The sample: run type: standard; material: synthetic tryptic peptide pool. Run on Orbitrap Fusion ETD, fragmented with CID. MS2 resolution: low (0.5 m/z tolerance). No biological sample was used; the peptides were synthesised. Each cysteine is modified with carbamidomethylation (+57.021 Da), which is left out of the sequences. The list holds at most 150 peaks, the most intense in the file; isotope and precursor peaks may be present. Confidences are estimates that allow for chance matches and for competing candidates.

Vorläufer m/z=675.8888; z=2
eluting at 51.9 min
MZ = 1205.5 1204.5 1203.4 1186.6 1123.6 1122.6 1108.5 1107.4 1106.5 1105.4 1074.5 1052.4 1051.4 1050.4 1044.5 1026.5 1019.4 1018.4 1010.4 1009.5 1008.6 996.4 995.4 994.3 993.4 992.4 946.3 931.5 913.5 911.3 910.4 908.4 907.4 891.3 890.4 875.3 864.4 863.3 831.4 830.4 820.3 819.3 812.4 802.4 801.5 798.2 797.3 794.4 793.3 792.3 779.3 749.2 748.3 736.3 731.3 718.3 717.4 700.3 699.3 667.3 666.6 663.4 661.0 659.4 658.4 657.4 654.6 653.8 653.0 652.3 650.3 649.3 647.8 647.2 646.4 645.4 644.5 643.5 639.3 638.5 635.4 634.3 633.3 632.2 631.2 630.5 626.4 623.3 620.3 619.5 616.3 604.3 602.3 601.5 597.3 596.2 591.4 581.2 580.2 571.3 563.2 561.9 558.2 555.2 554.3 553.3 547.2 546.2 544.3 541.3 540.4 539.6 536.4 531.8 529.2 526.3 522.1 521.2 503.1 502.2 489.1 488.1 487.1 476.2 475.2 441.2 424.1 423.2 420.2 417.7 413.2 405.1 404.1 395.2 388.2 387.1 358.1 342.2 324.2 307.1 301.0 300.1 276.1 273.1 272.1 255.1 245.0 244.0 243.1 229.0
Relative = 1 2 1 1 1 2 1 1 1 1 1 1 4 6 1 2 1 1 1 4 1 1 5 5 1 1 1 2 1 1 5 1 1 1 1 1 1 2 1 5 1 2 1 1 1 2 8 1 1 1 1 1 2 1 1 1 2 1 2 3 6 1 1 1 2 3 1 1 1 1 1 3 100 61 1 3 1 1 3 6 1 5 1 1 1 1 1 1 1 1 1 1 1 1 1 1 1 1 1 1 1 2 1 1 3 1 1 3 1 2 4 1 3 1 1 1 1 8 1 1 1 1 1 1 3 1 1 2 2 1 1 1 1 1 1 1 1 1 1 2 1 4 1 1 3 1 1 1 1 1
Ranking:
- EVIVLYLTLCK (prob. 0.99)
Modifications: only the fixed ones | Error: +0.1 ppm | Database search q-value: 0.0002 | Neutral mass: 1349.763 Da
Assigned peaks: y3 = 420.2 | b4-H2O = 423.2 | b4-H2O M+1 = 424.1 | y4 = 521.2 | y4 M+1 = 522.1 | b5-H2O = 536.4 | b5 = 554.3 | b5 M+1 = 555.2 | y5 = 634.3 | y5 M+1 = 635.4 | b6 = 717.4 | b6 M+1 = 718.3 | y6 = 797.3 | y6 M+1 = 798.2 | b7 = 830.4 | b7 M+1 = 831.4 | y7 = 910.4 | y7 M+1 = 911.3 | y8 = 1009.5 | y8 M+1 = 1010.4